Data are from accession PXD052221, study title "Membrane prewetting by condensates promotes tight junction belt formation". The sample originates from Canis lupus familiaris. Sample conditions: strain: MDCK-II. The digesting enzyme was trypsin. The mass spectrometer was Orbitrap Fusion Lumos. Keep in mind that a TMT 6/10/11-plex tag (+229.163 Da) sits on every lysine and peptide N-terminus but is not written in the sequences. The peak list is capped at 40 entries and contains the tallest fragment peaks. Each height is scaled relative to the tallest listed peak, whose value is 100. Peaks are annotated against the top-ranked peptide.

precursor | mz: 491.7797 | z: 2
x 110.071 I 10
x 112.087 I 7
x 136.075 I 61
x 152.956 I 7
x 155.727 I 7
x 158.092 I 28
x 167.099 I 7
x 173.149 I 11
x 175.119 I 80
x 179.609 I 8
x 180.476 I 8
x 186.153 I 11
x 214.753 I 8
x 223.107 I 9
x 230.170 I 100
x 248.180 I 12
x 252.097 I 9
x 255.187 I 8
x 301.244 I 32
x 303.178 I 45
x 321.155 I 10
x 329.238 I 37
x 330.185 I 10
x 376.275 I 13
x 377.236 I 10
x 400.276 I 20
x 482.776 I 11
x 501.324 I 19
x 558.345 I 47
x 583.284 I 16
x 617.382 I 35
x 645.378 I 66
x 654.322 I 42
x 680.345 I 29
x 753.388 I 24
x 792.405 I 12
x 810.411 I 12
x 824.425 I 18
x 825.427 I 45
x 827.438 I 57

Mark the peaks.
230.170 (tag ion) | 175.119 (y1) | 645.378 (b5) | 136.075 (immonium Y) | 558.345 (b4) | 654.322 (y6) | 329.238 (b1) | 617.382 (a5) | 301.244 (a1) | 158.092 (y1-NH3) | 400.276 (b2) | 501.324 (b3) | 583.284 (y5) | 482.776 (p-H2O²⁺) | 321.155 (y2-NH3) | 112.087 (immonium R-NH3)

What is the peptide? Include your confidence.
1. VATGSYR (prob. 98%)

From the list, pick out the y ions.
y1, y5 and y6.